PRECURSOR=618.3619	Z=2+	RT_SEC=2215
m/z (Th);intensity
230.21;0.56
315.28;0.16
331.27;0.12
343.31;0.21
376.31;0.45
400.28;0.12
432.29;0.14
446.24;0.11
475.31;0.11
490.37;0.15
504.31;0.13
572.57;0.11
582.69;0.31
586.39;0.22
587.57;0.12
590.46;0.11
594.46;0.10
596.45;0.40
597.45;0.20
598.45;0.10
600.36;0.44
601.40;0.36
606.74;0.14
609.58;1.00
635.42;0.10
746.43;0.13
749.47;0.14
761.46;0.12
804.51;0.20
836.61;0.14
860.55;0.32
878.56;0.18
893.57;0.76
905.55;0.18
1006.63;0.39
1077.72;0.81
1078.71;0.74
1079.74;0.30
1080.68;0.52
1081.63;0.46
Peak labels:
376.31: y1 +K[TMT6plex]
475.31: y2 +V
635.42: y3 +C[Carbamidomethyl]
749.47: y4 +N
836.61: y5 +S
893.57: y6 +G
343.31: b1 +[TMT6plex]-I
400.28: b2 +G
761.46: b5 +SNC[Carbamidomethyl]
860.55: b6 +V
315.28: a1
609.58: parent-H2O++
Candidate peptides: {"[TMT6plex]-IGSNC[Carbamidomethyl]VK[TMT6plex]": "almost certain, 99%"}
Molecular formula: C47[13C]8H96N12[15N]2O15S | Mass error: -1.4 ppm | Bonds covered: 6 of 6 | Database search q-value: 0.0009 | Protein: Codanin-1 (CDAN1, Q8IWY9) | Position in protein: 873-879 | Stretches of unproven order: none

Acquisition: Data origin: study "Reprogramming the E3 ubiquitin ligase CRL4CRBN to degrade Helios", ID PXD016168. The sample was prepared from Homo sapiens. Conditions of this sample: run type: fraction series; strain: Jurkat; material: cells; health: T-cell acute lymphoblastic leukemia cell line; time: 4 hours; tmt channels: vehicle (DMSO) x3, ALV1 1 µM, ALV2 1 µM; fraction: 14. Proteins were digested with trypsin. Run on Orbitrap Fusion Lumos, fragmented with CID. Low-resolution MS/MS; allow 0.5 m/z on fragment masses.